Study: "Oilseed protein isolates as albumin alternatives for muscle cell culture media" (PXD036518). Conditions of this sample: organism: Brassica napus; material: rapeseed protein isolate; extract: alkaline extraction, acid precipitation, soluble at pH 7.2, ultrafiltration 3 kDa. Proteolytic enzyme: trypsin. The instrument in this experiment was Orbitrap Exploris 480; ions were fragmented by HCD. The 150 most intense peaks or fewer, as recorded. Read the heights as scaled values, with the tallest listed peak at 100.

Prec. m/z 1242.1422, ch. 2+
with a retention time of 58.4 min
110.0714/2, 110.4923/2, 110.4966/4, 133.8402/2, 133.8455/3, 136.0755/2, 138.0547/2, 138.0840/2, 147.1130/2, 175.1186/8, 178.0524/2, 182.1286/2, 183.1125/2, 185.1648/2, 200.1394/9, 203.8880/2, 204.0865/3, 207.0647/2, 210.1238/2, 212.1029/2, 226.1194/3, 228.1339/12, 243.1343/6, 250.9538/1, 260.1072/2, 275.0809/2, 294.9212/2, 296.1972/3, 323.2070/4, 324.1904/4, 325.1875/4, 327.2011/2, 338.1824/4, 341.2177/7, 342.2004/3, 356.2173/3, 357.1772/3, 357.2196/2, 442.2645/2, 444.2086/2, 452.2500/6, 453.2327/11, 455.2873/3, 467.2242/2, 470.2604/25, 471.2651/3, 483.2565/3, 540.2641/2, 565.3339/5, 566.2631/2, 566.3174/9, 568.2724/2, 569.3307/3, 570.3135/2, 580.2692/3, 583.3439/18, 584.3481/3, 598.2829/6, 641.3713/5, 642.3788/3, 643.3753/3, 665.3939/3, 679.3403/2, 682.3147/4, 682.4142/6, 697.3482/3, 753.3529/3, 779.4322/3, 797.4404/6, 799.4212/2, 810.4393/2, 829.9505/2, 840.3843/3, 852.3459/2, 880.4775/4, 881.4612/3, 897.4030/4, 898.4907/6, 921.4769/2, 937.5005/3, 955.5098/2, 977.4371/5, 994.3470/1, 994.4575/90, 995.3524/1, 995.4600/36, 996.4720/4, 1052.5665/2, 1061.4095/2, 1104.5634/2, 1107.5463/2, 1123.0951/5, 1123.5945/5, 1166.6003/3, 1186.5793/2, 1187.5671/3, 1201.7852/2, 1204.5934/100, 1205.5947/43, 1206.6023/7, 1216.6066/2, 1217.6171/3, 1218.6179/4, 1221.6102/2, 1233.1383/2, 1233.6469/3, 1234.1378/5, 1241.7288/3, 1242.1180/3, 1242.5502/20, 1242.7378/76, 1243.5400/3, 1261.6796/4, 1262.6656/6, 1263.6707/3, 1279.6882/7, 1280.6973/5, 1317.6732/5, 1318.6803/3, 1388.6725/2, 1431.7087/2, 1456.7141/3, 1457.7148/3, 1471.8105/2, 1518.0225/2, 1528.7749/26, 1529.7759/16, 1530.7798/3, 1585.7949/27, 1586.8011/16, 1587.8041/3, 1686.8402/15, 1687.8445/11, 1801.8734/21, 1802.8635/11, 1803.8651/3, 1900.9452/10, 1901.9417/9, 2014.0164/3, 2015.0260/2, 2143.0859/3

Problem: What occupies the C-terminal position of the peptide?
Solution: Arginine, i.e. R.

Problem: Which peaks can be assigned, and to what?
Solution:
y_1 175.12
y_2 338.18
y_3 467.22
y_4 568.27
y_5 682.31
y_6 753.35
y_7 840.38
y_8 897.40
y_9 994.46
y_10 1107.55
y_11 1204.59
y_12 1317.67
y_13 1431.71
y_14 1528.77
y_15 1585.79
y_16 1686.84
y_17 1801.87
y_18 1900.95
y_19 2014.02
b_2 228.13
b_3 341.22
b_4 470.26
b_5 583.34
b_6 682.41
b_7 797.44
b_8 898.49
b_9 955.51
b_10 1052.57
b_11 1166.60
b_12 1279.69
y_9-17 977.44
y_11-18 1186.58
y_11-17 1187.57
b_2-18 210.12
b_3-18 323.21
b_3-17 324.19
b_4-18 452.25
b_4-17 453.23
b_5-18 565.33
b_5-17 566.32
b_7-18 779.43
b_8-18 880.48
b_8-17 881.46
b_9-18 937.50
b_12-18 1261.68
b_12-17 1262.67
b_14-18 1471.81
a_2 200.14
a_4 442.26
parent-18^2 1233.14
internal-PN 212.10
internal-IE 243.13
internal-PNI 325.19
internal-VIE 342.20
internal-IEI 356.22
internal-VIEI 455.29
imm. Y 136.08
b_4 13C 471.27
b_5 13C 584.35
y_9 13C 995.46
y_9 13C2 996.47
y_11 13C 1205.59
y_11 13C2 1206.60
parent-18^2 13C 1233.65
parent-18^2 13C2 1234.14
b_12-17 13C 1263.67
b_12 13C 1280.70
y_12 13C 1318.68
y_14 13C 1529.78
y_14 13C2 1530.78
y_15 13C 1586.80
y_15 13C2 1587.80
y_16 13C 1687.84
y_17 13C 1802.86
y_17 13C2 1803.87
y_18 13C 1901.94
y_19 13C 2015.03

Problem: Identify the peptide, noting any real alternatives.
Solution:
* QVIEIVDTGPNIPIPGSANTEYR | 0.99